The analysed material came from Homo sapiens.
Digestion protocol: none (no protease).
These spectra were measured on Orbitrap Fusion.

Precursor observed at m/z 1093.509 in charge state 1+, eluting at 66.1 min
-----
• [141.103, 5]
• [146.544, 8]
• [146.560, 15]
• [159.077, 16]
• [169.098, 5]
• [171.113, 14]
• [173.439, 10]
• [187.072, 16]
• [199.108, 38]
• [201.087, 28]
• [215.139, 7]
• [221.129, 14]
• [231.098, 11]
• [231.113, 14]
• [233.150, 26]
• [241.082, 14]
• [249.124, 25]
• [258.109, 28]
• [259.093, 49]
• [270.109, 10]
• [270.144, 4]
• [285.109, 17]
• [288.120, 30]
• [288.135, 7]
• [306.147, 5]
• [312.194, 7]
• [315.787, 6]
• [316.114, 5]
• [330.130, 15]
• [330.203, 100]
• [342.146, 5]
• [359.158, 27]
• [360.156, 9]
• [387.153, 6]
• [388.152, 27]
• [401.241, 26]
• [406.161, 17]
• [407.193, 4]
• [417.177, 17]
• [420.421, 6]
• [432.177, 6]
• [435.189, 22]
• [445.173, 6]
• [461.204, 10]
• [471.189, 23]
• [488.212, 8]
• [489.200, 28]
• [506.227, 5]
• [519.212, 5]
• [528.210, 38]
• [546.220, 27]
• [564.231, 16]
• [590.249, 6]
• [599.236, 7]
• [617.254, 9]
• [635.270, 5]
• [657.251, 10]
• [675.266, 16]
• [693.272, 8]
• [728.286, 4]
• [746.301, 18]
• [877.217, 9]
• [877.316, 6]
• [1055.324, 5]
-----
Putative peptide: EEFTGEAPTL 0.99
PTMs: none
Molecular formula: C48H72N10O19
Monoisotopic mass: 1092.4975 Da
Intensity explained: 47%
Cleavages seen: 6 of 9
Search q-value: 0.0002
Protein's organism: Homo sapiens
Fragment ions:
  215.14 y2-H2O
  231.10 a2
  233.15 y2
  258.11 internal GEA
  259.09 b2
  270.11 internal TGE-H2O
  270.14 internal APT
  288.12 internal TGE
  288.14 internal FTG-H2O
  306.15 internal FTG
  312.19 y3-H2O
  330.20 y3
  359.16 internal TGEA
  401.24 y4
  406.16 b3
  435.19 internal EFTG
  546.22 b5-H2O
  564.23 b5
  675.27 b6-H2O
  693.27 b6
  746.30 b7-H2O